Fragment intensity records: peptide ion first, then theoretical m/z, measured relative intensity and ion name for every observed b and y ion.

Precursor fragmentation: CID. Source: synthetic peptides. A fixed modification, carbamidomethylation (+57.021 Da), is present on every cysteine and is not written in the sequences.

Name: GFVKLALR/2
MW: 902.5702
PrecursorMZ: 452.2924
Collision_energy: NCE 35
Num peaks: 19
175.119 8 y1+
205.097 23 b2+
216.634 1 b4++
273.176 1 b5++
288.203 6 y2+
300.713 14 y5++
304.166 9 b3+
350.247 35 y6++
359.240 37 y3+
365.237 1 b7++
423.782 8 y7++
432.261 3 b4+
472.324 100 y4+
545.345 12 b5+
600.419 76 y5+
616.382 4 b6+
699.488 23 y6+
729.466 6 b7+
846.556 1 y7+

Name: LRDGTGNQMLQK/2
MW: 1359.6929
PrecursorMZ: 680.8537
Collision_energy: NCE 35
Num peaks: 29
270.192 7 b2+
275.171 10 y2+
357.680 2 b7++
381.202 1 y6++
385.219 26 b3+
388.255 16 y3+
421.709 8 b8++
442.241 2 b4+
460.237 1 y8++
487.230 9 b9++
488.748 2 y9++
519.296 13 y4+
543.289 12 b5+
543.772 12 b10++
546.261 1 y10++
600.310 5 b6+
607.801 10 b11++
624.312 8 y11++
647.354 7 y5+
714.353 9 b7+
761.397 3 y6+
818.419 8 y7+
842.411 27 b8+
919.467 4 y8+
973.452 53 b9+
976.488 39 y9+
1086.536 100 b10+
1091.515 19 y10+
1214.595 55 b11+

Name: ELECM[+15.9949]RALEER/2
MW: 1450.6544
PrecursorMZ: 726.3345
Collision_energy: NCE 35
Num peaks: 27
243.134 1 b2+
304.162 82 y2+
309.166 1 y5++
372.177 1 b3+
387.217 2 y6++
418.175 1 b6++
433.204 10 y3+
460.735 4 y7++
510.236 1 b8++
532.207 8 b4+
540.750 35 y8++
546.288 14 y4+
574.757 3 b9++
605.271 7 y9++
617.325 18 y5+
639.279 6 b10++
661.813 100 y10++
679.243 4 b5+
773.426 2 y6+
835.344 5 b6+
906.381 3 b7+
920.462 2 y7+
1019.465 5 b8+
1080.492 1 y8+
1148.507 62 b9+
1277.550 19 b10+
1322.619 1 y10+

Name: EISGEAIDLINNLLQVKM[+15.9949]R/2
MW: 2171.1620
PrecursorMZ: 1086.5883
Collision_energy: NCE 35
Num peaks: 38
322.154 5 y2+
330.166 2 b3+
387.187 7 b4+
450.249 24 y3+
516.230 9 b5+
549.318 22 y4+
566.319 8 y9++
587.267 21 b6+
677.376 38 y5+
679.403 23 y11++
700.351 36 b7+
790.460 49 y6+
793.458 38 y13++
815.378 50 b8+
893.498 29 y15++
903.544 51 y7+
928.462 41 b9+
965.525 59 y17++
999.532 19 b18++
1017.587 55 y8+
1041.546 76 b10+
1131.630 74 y9+
1155.589 3 b11+
1244.714 48 y10+
1269.632 17 b12+
1357.798 100 y11+
1382.716 22 b13+
1472.825 64 y12+
1495.800 12 b14+
1585.909 18 y13+
1623.859 12 b15+
1656.947 16 y14+
1722.927 18 b16+
1785.989 5 y15+
1843.011 2 y16+
1851.022 7 b17+
1930.043 5 y17+
1998.058 15 b18+

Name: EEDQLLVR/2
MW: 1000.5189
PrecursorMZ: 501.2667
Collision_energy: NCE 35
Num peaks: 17
175.119 48 y1+
250.681 1 y4++
259.092 3 b2+
274.187 100 y2+
314.711 2 y5++
372.224 7 y6++
374.119 1 b3+
387.271 86 y3+
436.745 5 y7++
500.355 1 y4+
502.178 1 b4+
615.262 3 b5+
628.414 5 y5+
728.346 5 b6+
743.441 13 y6+
827.415 7 b7+
872.484 1 y7+

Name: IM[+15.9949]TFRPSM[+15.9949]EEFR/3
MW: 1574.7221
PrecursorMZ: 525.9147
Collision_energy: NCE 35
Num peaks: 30
175.119 1 y1+
226.119 1 y3++
261.127 7 b2+
322.187 7 y2+
333.176 1 b5++
362.174 2 b3+
364.158 1 y5++
381.702 1 b6++
407.674 1 y6++
425.218 1 b7++
451.230 1 y3+
456.200 1 y7++
498.736 9 b8++
509.243 1 b4+
534.251 1 y8++
563.257 1 b9++
580.273 1 y4+
607.785 10 y9++
627.778 6 b10++
658.309 100 y10++
665.344 1 b5+
701.312 1 b11++
727.308 1 y5+
731.826 21 y11++
814.340 1 y6+
849.429 1 b7+
911.393 1 y7+
996.464 1 b8+
1125.507 1 b9+
1254.549 1 b10+